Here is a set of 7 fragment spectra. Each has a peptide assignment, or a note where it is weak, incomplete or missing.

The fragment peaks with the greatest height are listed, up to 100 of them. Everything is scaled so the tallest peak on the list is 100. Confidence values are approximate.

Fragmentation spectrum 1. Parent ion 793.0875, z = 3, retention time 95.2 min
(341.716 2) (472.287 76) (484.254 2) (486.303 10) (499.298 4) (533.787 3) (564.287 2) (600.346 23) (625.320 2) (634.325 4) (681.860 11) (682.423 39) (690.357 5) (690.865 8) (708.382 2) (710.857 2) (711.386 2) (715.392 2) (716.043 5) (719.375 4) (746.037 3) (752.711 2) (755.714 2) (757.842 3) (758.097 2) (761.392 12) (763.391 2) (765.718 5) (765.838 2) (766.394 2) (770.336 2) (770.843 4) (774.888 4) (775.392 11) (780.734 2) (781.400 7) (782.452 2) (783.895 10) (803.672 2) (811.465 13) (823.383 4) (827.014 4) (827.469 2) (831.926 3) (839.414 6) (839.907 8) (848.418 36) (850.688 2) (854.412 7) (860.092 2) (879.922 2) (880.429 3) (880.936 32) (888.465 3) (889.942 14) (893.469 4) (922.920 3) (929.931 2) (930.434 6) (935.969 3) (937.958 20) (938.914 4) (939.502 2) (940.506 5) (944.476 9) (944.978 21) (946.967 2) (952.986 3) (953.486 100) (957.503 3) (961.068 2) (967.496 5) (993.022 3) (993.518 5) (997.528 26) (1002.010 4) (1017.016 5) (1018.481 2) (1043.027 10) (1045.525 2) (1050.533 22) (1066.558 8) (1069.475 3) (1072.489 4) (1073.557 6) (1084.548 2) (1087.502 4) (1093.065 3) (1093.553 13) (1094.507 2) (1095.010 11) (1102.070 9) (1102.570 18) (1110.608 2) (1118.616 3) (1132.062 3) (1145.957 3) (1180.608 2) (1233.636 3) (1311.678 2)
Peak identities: [(341.716, "y6^2+"), (472.287, "y4"), (484.254, "b9^2+"), (533.787, "b10^2+"), (625.320, "b12-H2O^2+"), (634.325, "b12^2+"), (681.860, "b13-H2O^2+"), (682.423, "y6"), (690.865, "b13^2+"), (710.857, "b14-NH3^2+"), (719.375, "b14^2+"), (774.888, "b15-H2O^2+"), (783.895, "b15^2+"), (811.465, "y7"), (839.414, "b16-H2O^2+"), (839.907, "b16-NH3^2+"), (848.418, "b16^2+"), (854.412, "b8"), (939.502, "a9"), (940.506, "y8"), (944.476, "b18-H2O^2+"), (944.978, "b18-NH3^2+"), (953.486, "b18^2+"), (967.496, "b9"), (997.528, "y9"), (1002.010, "b19^2+"), (1045.525, "b20^2+"), (1066.558, "b10"), (1093.065, "b21-H2O^2+"), (1093.553, "b21-NH3^2+"), (1102.070, "b21^2+"), (1102.570, "b21^2+ 13C"), (1110.608, "y10"), (1180.608, "b11"), (1311.678, "y12")]
Best match: HFDLGNGILVNSLGEEPIPSLR (99%)
Chemical formula: C106H169N29O33 | Share of listed intensity explained: 58% | Protein: E3 ubiquitin-protein ligase RNF169 (Rnf169, E9Q7F2) | Location: 585-606 | Measured neutral mass: 2376.241 Da | Specificity: one end was not made by the enzyme | Order taken from the database: H1-I8, P17-I18

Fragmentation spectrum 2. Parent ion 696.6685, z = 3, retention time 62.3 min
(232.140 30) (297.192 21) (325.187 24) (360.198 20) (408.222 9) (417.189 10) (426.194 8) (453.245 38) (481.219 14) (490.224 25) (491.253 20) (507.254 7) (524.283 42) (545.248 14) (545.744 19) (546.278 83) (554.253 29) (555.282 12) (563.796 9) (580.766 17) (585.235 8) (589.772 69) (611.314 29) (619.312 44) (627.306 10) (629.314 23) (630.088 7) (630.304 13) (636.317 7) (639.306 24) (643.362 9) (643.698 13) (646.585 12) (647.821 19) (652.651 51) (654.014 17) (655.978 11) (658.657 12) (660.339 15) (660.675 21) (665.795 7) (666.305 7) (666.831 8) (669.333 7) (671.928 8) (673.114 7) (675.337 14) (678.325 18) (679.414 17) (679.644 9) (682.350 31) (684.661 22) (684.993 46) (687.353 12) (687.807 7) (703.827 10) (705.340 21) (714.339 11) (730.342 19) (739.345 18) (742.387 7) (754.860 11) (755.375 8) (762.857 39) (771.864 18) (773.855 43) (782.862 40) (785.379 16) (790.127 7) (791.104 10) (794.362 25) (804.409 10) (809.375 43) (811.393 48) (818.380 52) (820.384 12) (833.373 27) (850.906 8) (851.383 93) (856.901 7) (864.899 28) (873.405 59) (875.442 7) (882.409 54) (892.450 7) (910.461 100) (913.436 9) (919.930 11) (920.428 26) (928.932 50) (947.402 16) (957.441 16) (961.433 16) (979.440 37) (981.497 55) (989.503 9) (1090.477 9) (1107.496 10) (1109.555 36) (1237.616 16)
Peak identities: [(232.140, "y2"), (297.192, "a4"), (325.187, "b4"), (360.198, "y3"), (417.189, "y7-H2O^2+"), (426.194, "y7^2+"), (453.245, "b5"), (481.219, "y8-H2O^2+"), (490.224, "y8^2+"), (507.254, "b6-NH3"), (524.283, "b6"), (545.248, "y9-H2O^2+"), (545.744, "y9-NH3^2+"), (546.278, "y4"), (554.253, "y9^2+"), (580.766, "y10-H2O^2+"), (589.772, "y10^2+"), (611.314, "b7"), (629.314, "y5-CH4SO"), (630.304, "y11-H2O^2+"), (639.306, "y11^2+"), (658.657, "y18^3+"), (675.337, "precursor-CH4SO^3+"), (682.350, "b8"), (703.827, "y12^2+"), (730.342, "y13-H2O^2+"), (739.345, "y13^2+"), (773.855, "y14-H2O^2+"), (782.862, "y14^2+"), (794.362, "y6"), (809.375, "y15-H2O^2+"), (811.393, "b9"), (818.380, "y15^2+"), (833.373, "y7-H2O"), (851.383, "y7"), (873.405, "y16-H2O^2+"), (882.409, "y16^2+"), (892.450, "b10-H2O"), (910.461, "b10"), (961.433, "y8-H2O"), (979.440, "y8"), (981.497, "b11"), (1090.477, "y9-NH3"), (1107.496, "y9"), (1109.555, "b12"), (1237.616, "b13")]
Best match: GGPIQASAEVAQQGTM(ox)WQGR (99%)
Chemical formula: C87H138N28O30S | Share of listed intensity explained: 64% | Protein: AT-rich interactive domain-containing protein 1A (Arid1a, A2BH40) | Location: 1483-1502 | Measured neutral mass: 2086.984 Da | Specificity: one end was not made by the enzyme | Order taken from the database: P3-I4, T15-M16, G19-R20

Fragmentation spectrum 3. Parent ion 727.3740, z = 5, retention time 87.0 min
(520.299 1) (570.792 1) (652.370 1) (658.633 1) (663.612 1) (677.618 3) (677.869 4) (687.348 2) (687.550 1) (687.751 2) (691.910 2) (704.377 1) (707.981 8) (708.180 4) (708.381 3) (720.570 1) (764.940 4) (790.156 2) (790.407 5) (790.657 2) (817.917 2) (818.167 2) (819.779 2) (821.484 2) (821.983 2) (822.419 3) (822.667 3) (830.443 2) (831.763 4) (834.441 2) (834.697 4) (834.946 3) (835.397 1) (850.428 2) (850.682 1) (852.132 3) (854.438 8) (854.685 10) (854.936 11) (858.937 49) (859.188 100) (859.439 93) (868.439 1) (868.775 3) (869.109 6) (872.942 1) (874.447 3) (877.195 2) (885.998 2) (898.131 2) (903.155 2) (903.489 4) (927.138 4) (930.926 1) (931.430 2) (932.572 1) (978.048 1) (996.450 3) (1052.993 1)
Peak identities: [(520.299, "y4"), (570.792, "b10^2+"), (652.370, "y17^3+"), (687.348, "y29^5+"), (687.550, "y29^5+ 13C"), (687.751, "y29^5+ 13C2"), (708.381, "b6-H2O"), (764.940, "y13^2+"), (821.484, "y14^2+"), (821.983, "y14^2+ 13C"), (831.763, "y21^3+"), (874.447, "y22^3+"), (885.998, "y15^2+"), (898.131, "y23^3+"), (927.138, "y24^3+"), (932.572, "y8"), (978.048, "y17^2+"), (996.450, "b17^2+"), (1052.993, "b18^2+")]
Best match: SIFQHIQSAQSQRS(ph)PSELFAQHIVTIVHHVK (60%); else SIFQHIQSAQS(ph)QRSPSELFAQHIVTIVHHVK (10%); else S(ph)IFQHIQSAQSQRSPSELFAQHIVTIVHHVK (5%); else SIFQHIQS(ph)AQSQRSPSELFAQHIVTIVHHVK (5%); else anything else (20%)
Positional isomers that this scan does not fully resolve.
Protein: Thyroid hormone receptor-associated protein 3 (Thrap3, Q569Z6) | Location: 606-636 | Measured neutral mass: 3631.834 Da

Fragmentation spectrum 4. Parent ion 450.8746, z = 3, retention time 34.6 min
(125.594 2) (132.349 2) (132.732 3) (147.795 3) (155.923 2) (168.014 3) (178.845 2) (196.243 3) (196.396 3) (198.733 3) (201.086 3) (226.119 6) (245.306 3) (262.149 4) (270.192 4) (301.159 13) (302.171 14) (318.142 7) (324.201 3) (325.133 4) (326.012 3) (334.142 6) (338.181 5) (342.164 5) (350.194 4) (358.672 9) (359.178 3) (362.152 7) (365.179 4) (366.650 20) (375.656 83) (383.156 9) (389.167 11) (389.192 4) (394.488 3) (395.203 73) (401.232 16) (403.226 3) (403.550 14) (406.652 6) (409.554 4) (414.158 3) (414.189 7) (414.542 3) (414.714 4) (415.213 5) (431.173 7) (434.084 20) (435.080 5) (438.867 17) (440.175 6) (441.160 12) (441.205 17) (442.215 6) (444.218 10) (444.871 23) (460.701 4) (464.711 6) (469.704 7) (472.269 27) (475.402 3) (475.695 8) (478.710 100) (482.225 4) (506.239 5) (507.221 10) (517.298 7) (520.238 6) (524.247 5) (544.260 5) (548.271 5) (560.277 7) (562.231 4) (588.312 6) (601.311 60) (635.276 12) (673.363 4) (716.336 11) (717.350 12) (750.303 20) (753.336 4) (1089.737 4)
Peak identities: [(201.086, "internal-AE"), (270.192, "b2"), (301.159, "b5^2+"), (318.142, "y5^2+"), (338.181, "y2"), (358.672, "b6^2+"), (366.650, "y6-H2O^2+"), (375.656, "y6^2+"), (395.203, "y3"), (401.232, "b3"), (414.189, "b7^2+"), (431.173, "y7-H2O^2+"), (440.175, "y7^2+"), (444.871, "precursor-H2O^3+"), (469.704, "b8-H2O^2+"), (472.269, "b4"), (475.695, "y8^2+"), (478.710, "b8^2+"), (506.239, "y4-H2O"), (507.221, "b9^2+"), (524.247, "y4"), (601.311, "b5"), (635.276, "y5"), (716.336, "b6"), (750.303, "y6")]
Best match: RLMAEDE(-h2o)EGYR (90%)
Chemical formula: C56H87N17O20S | Share of listed intensity explained: 62% | Measured neutral mass: 1349.602 Da | Order taken from the database: R1-L2, Y10-R11

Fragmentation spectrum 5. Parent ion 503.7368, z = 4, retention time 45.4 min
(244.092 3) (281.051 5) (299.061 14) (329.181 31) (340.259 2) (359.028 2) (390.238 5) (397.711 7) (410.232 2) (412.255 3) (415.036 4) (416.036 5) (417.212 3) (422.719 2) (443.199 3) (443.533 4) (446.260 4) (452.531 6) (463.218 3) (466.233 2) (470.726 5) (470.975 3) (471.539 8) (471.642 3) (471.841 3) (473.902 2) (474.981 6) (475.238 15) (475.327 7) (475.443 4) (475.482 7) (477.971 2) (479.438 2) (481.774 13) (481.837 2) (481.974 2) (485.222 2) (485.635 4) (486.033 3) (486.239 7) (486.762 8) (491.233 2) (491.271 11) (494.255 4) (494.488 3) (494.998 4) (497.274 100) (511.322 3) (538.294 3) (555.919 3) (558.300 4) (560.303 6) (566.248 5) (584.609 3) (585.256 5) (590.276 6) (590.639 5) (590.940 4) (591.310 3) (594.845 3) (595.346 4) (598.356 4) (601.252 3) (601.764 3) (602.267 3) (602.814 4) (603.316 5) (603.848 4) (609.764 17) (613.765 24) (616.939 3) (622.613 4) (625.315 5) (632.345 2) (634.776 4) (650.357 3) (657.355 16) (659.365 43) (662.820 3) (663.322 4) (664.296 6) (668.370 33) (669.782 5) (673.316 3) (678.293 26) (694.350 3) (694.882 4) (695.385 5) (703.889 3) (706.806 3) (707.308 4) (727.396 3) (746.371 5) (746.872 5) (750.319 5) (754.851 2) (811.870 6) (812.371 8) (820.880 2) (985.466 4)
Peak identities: none
Best match: unknown
Measured neutral mass: 2010.918 Da

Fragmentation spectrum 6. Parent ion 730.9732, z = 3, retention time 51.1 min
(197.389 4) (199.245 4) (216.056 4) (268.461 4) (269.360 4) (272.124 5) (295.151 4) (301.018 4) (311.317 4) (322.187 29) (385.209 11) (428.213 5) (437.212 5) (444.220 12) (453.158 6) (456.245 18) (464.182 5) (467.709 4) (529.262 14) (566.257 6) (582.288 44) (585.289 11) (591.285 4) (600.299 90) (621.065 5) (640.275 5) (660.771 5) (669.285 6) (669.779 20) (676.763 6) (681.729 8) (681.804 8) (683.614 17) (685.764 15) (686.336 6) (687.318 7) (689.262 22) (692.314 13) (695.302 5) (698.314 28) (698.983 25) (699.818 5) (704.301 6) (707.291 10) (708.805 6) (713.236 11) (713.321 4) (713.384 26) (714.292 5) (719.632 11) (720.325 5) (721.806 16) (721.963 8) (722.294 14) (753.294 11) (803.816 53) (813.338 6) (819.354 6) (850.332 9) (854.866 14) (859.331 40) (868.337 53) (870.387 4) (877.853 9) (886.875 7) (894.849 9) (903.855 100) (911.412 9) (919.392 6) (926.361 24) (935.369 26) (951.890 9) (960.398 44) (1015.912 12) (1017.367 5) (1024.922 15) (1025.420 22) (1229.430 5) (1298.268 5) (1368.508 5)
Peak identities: [(272.124, "b3"), (322.187, "y2"), (385.209, "b4"), (437.212, "y3"), (456.245, "b5"), (566.257, "y4"), (585.289, "b6"), (640.275, "y10-H3PO4^2+"), (683.614, "y16^3+"), (686.336, "b7"), (689.262, "y10^2+"), (695.302, "y5"), (698.314, "precursor-H3PO4^3+"), (699.818, "b13-H3PO4^2+"), (704.301, "y11-H3PO4^2+"), (707.291, "y17^3+"), (753.294, "y11^2+"), (803.816, "y12^2+"), (813.338, "b14^2+"), (819.354, "y13-H3PO4^2+"), (854.866, "y14-H3PO4^2+"), (859.331, "y13-H2O^2+"), (868.337, "y13^2+"), (877.853, "b15^2+"), (894.849, "y14-H2O^2+"), (903.855, "y14^2+"), (911.412, "y15-H3PO4^2+"), (926.361, "b16-H2O^2+"), (935.369, "b16^2+"), (951.890, "y15-NH3^2+"), (960.398, "y15^2+"), (1015.912, "y16-H2O^2+"), (1024.922, "y16^2+"), (1025.420, "y16^2+ 13C"), (1368.508, "b12")]
Best match: AAELAETQS(ph)EEEKEEDFR (90%)
Chemical formula: C87H136N23O41P | Share of listed intensity explained: 58% | Protein: WD repeat and HMG-box DNA-binding protein 1 (Wdhd1, P59328) | Location: 813-830 | Measured neutral mass: 2189.898 Da | Order taken from the database: S9-E12, F17-R18

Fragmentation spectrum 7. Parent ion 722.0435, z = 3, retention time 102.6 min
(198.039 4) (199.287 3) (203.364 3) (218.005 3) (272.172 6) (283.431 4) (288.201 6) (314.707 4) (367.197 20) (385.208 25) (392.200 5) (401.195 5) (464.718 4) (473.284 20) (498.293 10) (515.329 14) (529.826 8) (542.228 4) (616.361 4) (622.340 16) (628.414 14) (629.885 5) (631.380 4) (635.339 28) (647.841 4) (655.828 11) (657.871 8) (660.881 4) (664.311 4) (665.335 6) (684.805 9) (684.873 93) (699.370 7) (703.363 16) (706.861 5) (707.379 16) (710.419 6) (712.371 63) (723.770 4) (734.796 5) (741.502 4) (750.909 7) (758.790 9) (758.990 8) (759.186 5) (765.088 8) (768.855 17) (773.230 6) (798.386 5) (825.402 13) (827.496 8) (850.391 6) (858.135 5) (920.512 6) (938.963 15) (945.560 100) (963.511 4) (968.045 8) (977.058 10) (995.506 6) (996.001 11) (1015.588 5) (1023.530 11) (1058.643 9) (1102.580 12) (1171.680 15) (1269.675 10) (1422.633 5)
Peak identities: [(288.201, "y2"), (314.707, "y5^2+"), (515.329, "y4"), (628.414, "y5"), (657.871, "y11^2+"), (664.311, "b6"), (741.502, "y6"), (750.909, "y12^2+"), (850.391, "b7"), (995.506, "y16-H2O^2+"), (996.001, "y16-NH3^2+")]
Best match: VGSFSWWTTDQQLIQVIR (90%)
Chemical formula: C100H150N26O28 | Share of listed intensity explained: 10% | Protein: Cleavage and polyadenylation specificity factor subunit 7 (Cpsf7, Q8BTV2) | Location: 86-103 | Measured neutral mass: 2163.109 Da | Specificity: one end was not made by the enzyme | Order taken from the database: V1-W6, T8-Q12, Q15-V16, I17-R18

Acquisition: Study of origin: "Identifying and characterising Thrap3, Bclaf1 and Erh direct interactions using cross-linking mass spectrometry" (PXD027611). Organism of origin: Mus musculus. The sample: strain: mouse embryonic stem cells; material: nuclear extract; treatment: DSSO cross-linking; extract: anti-ARID1A immunoprecipitation, high-pH reversed-phase fractionated. Protease: trypsin. The instrument was Orbitrap Fusion Lumos, and the fragmentation method was CID.